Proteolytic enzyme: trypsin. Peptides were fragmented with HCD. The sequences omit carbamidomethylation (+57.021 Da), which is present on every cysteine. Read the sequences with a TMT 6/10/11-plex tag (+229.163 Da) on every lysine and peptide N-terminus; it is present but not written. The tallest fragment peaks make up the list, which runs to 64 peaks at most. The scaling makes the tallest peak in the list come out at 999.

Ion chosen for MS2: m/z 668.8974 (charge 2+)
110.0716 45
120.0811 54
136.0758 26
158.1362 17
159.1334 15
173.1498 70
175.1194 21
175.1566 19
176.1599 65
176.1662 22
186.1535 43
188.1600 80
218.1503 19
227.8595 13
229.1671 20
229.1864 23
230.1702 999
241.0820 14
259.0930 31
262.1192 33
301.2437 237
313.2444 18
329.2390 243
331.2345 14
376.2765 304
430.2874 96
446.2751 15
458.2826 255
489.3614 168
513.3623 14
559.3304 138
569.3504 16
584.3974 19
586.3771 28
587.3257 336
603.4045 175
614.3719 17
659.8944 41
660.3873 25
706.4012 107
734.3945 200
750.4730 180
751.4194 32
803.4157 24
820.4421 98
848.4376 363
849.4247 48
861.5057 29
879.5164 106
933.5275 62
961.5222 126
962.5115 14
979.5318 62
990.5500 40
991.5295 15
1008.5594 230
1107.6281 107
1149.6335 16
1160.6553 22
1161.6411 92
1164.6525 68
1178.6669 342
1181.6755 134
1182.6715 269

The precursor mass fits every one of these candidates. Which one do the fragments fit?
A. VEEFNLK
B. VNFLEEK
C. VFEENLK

VEEFNLK, choice A. Number of matched b and y ions: 12 for A, 4 for B and 8 for C.

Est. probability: 99%
Ion assignments: immonium F 120.0811, tag ion 230.1702, internal-EE-18 241.0820, internal-EE 259.0930, internal-FN 262.1192, a1 301.2437, b1 329.2390, y1 376.2765, a2 430.2874, b2 458.2826, y2 489.3614, a3 559.3304, y3-17 586.3771, b3 587.3257, y3 603.4045, p-18(2+) 659.8944, p-17(2+) 660.3873, a4 706.4012, b4 734.3945, y4 750.4730, a5 820.4421, b5 848.4376, y5-18 861.5057, y5 879.5164, a6 933.5275, b6 961.5222, y6-18 990.5500, y6-17 991.5295, y6 1008.5594